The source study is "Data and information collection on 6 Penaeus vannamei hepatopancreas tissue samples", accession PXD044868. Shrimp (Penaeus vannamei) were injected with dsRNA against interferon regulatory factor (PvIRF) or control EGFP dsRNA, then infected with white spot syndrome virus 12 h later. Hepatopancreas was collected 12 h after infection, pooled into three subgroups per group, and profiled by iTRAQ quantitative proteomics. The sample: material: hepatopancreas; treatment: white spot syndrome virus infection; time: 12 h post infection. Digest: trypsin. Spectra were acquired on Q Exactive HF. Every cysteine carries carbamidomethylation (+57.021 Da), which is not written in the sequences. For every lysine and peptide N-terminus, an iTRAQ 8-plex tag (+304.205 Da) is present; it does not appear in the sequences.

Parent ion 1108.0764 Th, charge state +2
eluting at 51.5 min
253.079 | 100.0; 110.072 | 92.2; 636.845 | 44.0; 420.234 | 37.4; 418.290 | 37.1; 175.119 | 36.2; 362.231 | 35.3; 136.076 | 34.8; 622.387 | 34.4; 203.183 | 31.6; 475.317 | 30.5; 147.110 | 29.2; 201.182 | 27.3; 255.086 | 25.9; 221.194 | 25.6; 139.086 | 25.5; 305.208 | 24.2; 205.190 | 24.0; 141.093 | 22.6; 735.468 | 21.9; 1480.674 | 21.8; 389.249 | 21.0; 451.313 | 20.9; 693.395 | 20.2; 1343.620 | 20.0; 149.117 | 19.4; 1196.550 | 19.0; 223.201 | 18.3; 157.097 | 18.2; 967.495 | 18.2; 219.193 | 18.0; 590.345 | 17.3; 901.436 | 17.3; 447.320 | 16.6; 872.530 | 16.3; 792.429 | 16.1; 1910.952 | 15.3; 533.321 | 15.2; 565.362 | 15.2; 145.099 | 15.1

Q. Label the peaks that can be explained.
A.
* 175.119 = y1 +R
* 389.249 = y3 +IT
* 1196.550 = y11
* 1343.620 = y12 +F
* 1480.674 = y13 +H
* 362.231 = b1 +G
* 475.317 = b2 +I
* 622.387 = b3 +F
* 735.468 = b4 +L
* 872.530 = b5 +H
* 447.320 = a2
* 110.072 = imm(H)

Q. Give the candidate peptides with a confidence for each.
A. GIFLHFTGFSEGNDITR, probability 0.99

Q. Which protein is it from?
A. Putative la protein-like (C7M84_008248, A0A3R7R0A4), residues 242 to 258.